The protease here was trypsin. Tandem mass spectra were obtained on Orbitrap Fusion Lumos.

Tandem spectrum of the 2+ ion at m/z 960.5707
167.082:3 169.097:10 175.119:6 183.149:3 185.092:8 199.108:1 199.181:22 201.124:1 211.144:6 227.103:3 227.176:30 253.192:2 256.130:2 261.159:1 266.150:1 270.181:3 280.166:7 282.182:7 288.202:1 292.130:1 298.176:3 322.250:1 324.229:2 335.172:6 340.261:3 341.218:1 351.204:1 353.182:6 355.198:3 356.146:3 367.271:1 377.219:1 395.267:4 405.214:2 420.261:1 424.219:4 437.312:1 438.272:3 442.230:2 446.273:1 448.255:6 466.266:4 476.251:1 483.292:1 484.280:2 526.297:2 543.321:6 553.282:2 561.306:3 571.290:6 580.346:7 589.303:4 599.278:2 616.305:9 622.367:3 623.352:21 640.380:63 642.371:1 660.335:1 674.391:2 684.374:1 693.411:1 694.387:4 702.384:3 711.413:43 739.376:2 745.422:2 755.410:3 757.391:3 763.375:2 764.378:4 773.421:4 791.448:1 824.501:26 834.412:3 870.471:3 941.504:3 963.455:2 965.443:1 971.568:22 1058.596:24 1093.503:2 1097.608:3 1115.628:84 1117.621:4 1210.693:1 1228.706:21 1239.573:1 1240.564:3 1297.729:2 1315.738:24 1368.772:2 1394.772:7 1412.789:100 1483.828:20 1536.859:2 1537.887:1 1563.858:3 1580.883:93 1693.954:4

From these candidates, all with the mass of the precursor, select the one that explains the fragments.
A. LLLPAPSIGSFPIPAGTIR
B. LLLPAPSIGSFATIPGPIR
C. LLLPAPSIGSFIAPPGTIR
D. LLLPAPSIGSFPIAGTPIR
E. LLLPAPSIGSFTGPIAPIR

LLLPAPSIGSFIAPPGTIR, labeled C. Number of matched b and y ions: 16 for A, 15 for B, 19 for C, 16 for D and 15 for E.

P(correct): 99%
Assignments:
y14: 1412.789
y16: 1580.883
y11: 1115.628
y6: 640.380
y7: 711.413
b2: 227.176
y8: 824.501
y13: 1315.738
y10: 1058.596
a2: 199.181
y9: 971.568
y6-NH3: 623.352
y12: 1228.706
y15: 1483.828
internal PA: 169.097
internal PS: 185.092
internal PSI-H2O: 280.166
internal LPA: 282.182
y14-H2O: 1394.772
y5: 543.321
y1: 175.119
internal PAPS: 353.182
internal LP: 211.144
internal PSIGSF: 589.303
y17: 1693.954
internal PAPSI: 466.266
y7-NH3: 694.387
internal LLPA: 395.267
internal PS-H2O: 167.082
internal PSI: 298.176
internal LP-CO: 183.149
y6-H2O: 622.367
y11-H2O: 1097.608
b3: 340.261
internal PSIG: 355.198
y16-NH3: 1563.858
internal IGSF: 405.214
internal PSIGS: 442.230
internal APS: 256.130
y5-NH3: 526.297
internal LLP: 324.229
y13-H2O: 1297.729
internal PAP: 266.150
internal GSF: 292.130
internal FI: 261.159
y4: 446.273
internal SI: 201.124
y7-H2O: 693.411
b3-H2O: 322.250
b4: 437.312
y2: 288.202
y12-H2O: 1210.693